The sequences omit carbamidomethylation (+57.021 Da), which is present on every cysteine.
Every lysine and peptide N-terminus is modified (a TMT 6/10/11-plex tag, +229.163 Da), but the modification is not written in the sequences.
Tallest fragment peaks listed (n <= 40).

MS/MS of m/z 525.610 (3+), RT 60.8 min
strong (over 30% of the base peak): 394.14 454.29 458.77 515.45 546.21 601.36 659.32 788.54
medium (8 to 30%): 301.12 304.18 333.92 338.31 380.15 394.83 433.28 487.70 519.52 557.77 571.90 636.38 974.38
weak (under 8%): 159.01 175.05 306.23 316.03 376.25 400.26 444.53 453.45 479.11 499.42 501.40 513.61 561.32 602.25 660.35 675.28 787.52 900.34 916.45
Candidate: SHFWELIEER
How sure: 0.99
Modifications: only the fixed ones
Elemental formula: C70[13C]4H108N17[15N]O20
Calculated monoisotopic mass: 1573.8092 Da
Explained intensity: 82%
Bonds covered: 8 of 9
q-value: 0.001
Protein: E3 ubiquitin-protein ligase makorin-1 (Mkrn1, Q9QXP6)
Location: 417-426
Organism: Mus musculus
Measured neutral mass: 1573.808 Da
Order not shown by the fragments: S1-H2
Annotation: immonium W (159.01); y1 (175.05); b3++ (301.12); y2 (304.18); b4++ (394.14); y6++ (394.83); y3 (433.28); b2 (454.29); b5++ (458.77); y7++ (487.70); b6++ (515.45); y4 (546.21); y8++ (561.32); b7++ (571.90); b3 (601.36); b3 iso1 (602.25); b8++ (636.38); y5 (659.32); y5 iso1 (660.35); b4 (787.52); y6 (788.54); b5 (916.45); y7 (974.38)

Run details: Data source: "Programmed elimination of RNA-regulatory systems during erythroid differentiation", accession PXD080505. Species listed for the study: Homo sapiens and Mus musculus. The sample: material: sorted blood reticulocytes; method: TMT multiplexed, SPS-MS3 with FAIMS; fraction: BPRP fraction 07. Protease: trypsin. MS2 fragmentation method: CID. Low-resolution MS/MS; allow 0.5 m/z on fragment masses.